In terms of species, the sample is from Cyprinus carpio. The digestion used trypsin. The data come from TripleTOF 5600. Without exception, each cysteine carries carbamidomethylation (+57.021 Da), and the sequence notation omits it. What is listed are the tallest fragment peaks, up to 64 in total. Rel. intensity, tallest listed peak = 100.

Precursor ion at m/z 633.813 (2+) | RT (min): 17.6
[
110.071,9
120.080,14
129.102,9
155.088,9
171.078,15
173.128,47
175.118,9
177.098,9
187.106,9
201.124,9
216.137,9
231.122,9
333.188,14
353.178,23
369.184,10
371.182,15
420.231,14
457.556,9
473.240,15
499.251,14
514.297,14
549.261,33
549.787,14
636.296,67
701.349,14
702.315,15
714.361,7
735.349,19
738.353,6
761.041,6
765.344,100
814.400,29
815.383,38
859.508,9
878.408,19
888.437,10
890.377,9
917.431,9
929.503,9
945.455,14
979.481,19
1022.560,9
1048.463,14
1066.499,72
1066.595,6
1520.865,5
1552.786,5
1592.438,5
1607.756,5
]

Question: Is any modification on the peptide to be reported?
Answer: None.

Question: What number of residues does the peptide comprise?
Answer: 12 residues in total.

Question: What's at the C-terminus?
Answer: Arginine [R].

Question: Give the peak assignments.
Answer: 765.344: y7, 1066.499: y10, 636.296: y6, 173.128: a2, 549.261: y5, 878.408: y8, 979.481: y9, 333.188: y3, 175.118: y1, 201.124: b2

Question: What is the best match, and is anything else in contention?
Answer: SLSTIESESASR
Probability correct: 0.99

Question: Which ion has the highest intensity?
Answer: mz=765.344; ion=y7; description=the last 7 residues (ESESASR), charge 1+

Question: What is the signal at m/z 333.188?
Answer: m/z 333.188 is labelled y3, which refers to the last 3 residues (ASR), charge 1+.